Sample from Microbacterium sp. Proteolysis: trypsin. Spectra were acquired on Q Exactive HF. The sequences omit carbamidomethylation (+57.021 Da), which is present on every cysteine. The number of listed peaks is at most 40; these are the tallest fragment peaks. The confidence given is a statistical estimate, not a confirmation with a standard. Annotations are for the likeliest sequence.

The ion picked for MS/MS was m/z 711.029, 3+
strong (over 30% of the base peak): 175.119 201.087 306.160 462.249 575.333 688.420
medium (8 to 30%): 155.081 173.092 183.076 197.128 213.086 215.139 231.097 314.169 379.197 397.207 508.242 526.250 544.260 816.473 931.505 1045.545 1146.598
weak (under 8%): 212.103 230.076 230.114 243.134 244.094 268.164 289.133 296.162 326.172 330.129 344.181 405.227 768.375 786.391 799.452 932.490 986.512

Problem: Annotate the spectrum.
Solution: 175.119 -> y1 +R, 306.160 -> y2 +M, 405.227 -> y3 +V, 462.249 -> y4 +G, 575.333 -> y5 +L, 688.420 -> y6 +L, 816.473 -> y7 +Q, 931.505 -> y8 +D, 1045.545 -> y9 +N, 1146.598 -> y10 +T, 201.087 -> b2 +EA, 314.169 -> b3 +L, 544.260 -> b5 +TE, 786.391 -> b7 +IE, 289.133 -> y2-NH3, 799.452 -> y7-NH3, 183.076 -> b2-H2O, 296.162 -> b3-H2O, 397.207 -> b4-H2O, 526.250 -> b5-H2O, 768.375 -> b7-H2O, 173.092 -> a2, 197.128 -> int(LT-H2O), 212.103 -> int(GAT-H2O), 213.086 -> int(TE-H2O), 215.139 -> int(LT), 230.076 -> int(ND), 230.114 -> int(GAT), 231.097 -> int(TE), 243.134 -> int(EI), 244.094 -> int(DQ), 326.172 -> int(LTE-H2O), 344.181 -> int(LTE)

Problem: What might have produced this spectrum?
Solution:
1. EALTEIEAGATNDQLLGVMR | high

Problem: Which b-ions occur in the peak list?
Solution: b2, b3, b5 and b7.

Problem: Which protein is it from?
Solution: SseB family protein (PWF71_04705, A0AAJ5VD23, Microbacterium maritypicum), residues 133 to 152 (other genes whose proteins hold it: 3).

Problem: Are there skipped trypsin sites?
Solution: Zero.

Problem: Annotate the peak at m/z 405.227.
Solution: Ion y3 is the peak at m/z 405.227: the last 3 residues (VMR), charge 1+.